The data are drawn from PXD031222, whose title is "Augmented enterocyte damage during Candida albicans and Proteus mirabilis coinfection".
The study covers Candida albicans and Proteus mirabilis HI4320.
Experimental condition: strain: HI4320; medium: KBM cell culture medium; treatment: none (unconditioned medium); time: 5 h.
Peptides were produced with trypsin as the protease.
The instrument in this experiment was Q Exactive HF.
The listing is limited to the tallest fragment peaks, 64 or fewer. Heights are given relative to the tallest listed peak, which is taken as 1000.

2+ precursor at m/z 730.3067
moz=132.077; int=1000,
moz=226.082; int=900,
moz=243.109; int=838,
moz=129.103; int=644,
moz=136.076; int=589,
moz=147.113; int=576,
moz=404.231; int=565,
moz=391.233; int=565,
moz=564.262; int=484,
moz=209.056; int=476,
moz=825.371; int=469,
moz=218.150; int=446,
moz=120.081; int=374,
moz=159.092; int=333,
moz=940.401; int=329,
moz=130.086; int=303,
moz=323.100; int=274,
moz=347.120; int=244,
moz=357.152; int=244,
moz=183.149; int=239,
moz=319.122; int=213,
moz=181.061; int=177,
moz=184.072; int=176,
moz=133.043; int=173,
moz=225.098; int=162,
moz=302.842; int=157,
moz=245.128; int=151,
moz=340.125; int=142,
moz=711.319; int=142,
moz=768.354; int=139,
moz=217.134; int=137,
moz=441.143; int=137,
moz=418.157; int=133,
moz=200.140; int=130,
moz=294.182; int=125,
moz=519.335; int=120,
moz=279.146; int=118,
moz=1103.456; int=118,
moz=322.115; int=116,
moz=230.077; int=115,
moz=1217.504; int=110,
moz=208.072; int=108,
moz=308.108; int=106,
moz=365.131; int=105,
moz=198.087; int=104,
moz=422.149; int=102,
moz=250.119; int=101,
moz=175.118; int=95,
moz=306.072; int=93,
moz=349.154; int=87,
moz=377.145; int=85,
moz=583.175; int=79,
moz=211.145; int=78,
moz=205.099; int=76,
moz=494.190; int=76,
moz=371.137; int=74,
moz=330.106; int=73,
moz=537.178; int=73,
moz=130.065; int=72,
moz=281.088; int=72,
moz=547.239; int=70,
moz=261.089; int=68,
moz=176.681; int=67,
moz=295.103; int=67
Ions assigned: y1 +K (147.113) | y2 +A (218.150) | y3 +W (404.231) | y4 +C[Carbamidomethyl] (564.262) | y5 +F (711.319) | y6 +G (768.354) | y7 +G (825.371) | y8 +D (940.401) | y9 +Y (1103.456) | y10 +N (1217.504) | b2 +NQ (243.109) | b3 +N (357.152) | y1-18 (129.103) | y1-17 (130.086) | y2-18 (200.140) | y4-17 (547.239) | b2-18 (225.098) | b2-17 (226.082) | b3-17 (340.125) | int GF (205.099) | int DGG (230.077) | int FC[Carbamidomethyl] (308.108) | int C[Carbamidomethyl]W-28 (319.122) | int C[Carbamidomethyl]W (347.120) | int GFC[Carbamidomethyl] (365.131) | int DGGF (377.145) | int C[Carbamidomethyl]WA (418.157) | int GGFC[Carbamidomethyl] (422.149) | immonium F (120.081) | immonium C(cam) (133.043) | immonium Y (136.076) | immonium W (159.092)
Assignment: NQNYDGGFC[Carbamidomethyl]WAK, 99%
Monoisotopic mass: 1458.5986 Da; Precursor error: +0.1 ppm; Bonds covered: 10 of 11; Source protein: O antigen biosynthesis protein (PMI3193, B4F149); Protein positions: 277-288; Observed mass: 1458.599 Da; Residues the ladder does not order: N1-Q2